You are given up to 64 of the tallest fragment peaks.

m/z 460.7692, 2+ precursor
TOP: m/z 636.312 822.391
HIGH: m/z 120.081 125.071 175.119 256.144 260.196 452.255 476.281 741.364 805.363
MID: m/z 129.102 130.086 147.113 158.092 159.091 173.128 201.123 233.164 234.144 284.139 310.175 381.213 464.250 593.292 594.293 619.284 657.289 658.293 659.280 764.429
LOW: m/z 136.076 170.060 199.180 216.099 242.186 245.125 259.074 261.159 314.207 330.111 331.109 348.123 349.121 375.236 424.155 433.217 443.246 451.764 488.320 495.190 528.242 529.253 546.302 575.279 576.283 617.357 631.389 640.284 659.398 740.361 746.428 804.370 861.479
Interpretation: RFELLSR [98%]
Mods: none | Molecular formula: C41H69N13O11 | Precursor error: -0.1 ppm
Identified fragments: 120.08 imm F, 158.09 y1-NH3, 175.12 y1, 245.13 y2-NH3, 375.24 y3, 433.22 b3, 451.76 prec-H2O(2+), 452.26 prec-NH3(2+), 488.32 y4, 546.30 b4, 617.36 y5, 631.39 a5, 659.40 b5, 746.43 b6, 764.43 y6

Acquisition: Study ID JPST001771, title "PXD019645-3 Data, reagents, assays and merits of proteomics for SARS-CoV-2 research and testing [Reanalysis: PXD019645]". Experimental condition: material: cells. Digestion: trypsin. Analysis was carried out on Orbitrap Fusion Lumos.